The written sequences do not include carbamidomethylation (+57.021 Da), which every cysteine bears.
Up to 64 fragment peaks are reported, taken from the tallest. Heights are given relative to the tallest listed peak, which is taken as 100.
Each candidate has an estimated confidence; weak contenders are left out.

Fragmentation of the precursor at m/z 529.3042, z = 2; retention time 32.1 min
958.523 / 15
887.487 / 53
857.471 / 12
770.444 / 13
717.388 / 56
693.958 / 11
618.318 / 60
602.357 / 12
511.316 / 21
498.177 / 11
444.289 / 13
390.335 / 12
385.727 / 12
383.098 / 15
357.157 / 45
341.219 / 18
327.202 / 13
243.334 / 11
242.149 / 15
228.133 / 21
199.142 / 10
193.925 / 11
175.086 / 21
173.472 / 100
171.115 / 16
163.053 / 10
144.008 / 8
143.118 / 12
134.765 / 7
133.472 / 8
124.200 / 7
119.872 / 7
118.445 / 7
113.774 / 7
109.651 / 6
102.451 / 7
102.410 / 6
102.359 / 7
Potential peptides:
* VAGLVGEGLSR (prob. 99%)
Modifications: none
Calculated monoisotopic mass: 1056.5928 Da
Bond coverage: 5 of 10
Protein: Squalene synthase (erg9, B6K101)
Residues: 179-189
Measured neutral mass: 1056.594 Da
Order taken from the database: G6-R11
Labelled peaks:
  143.118 a2
  171.115 b2
  228.133 b3
  242.149 int(AGL)
  327.202 int(GLVG)
  341.219 b4
  618.318 y6
  717.388 y7
  887.487 y9
  958.523 y10

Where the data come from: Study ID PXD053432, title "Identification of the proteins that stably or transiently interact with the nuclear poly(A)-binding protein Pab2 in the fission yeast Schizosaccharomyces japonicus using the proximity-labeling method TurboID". Taxon: Schizosaccharomyces japonicus. Conditions of this sample: material: vegetative cells; genotype: parental strain (untagged); treatment: no bait (parental control); extract: streptavidin enrichment of biotinylated proteins. The peptides come from proteins digested with trypsin. The spectra come from Orbitrap Fusion, and fragmentation was by HCD.